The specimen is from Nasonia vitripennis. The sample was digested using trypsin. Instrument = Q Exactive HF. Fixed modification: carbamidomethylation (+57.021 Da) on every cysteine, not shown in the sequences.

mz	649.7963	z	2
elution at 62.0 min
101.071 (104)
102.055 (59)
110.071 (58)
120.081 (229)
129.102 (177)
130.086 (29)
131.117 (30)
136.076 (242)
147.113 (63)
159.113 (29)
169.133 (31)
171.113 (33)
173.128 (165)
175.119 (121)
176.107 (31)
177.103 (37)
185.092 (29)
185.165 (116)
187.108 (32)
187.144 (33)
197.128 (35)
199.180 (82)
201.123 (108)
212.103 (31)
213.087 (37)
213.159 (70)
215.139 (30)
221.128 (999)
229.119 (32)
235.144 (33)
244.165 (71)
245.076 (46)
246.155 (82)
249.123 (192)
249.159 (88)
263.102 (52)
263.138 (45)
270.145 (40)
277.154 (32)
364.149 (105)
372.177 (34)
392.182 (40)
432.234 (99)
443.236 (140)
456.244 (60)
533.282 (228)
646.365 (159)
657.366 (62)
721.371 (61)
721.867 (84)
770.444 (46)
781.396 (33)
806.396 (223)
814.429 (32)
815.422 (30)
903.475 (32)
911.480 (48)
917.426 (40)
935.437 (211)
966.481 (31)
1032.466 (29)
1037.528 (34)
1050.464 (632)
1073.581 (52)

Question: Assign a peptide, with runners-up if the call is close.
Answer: TFDECITWAR
Match confidence: very high

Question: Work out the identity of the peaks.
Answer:
mz,ion
102.055,Imm-E
120.081,Imm-F
175.119,y1
187.144,internal IT-CO
197.128,internal IT-H2O
215.139,internal IT
221.128,a2
245.076,internal DE
246.155,y2
249.123,b2
263.102,internal FD
364.149,b3
432.234,y3
533.282,y4
646.365,y5
806.396,y6
917.426,y7-H2O
935.437,y7
1050.464,y8

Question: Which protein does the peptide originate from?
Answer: E1 ubiquitin-activating enzyme (A0A7M7T829), residues 698 to 707.

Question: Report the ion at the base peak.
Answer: m/z 221.128 is assigned as a2, that is, the first 2 residues (TF), charge 1+, minus CO.

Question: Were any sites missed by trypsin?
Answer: None.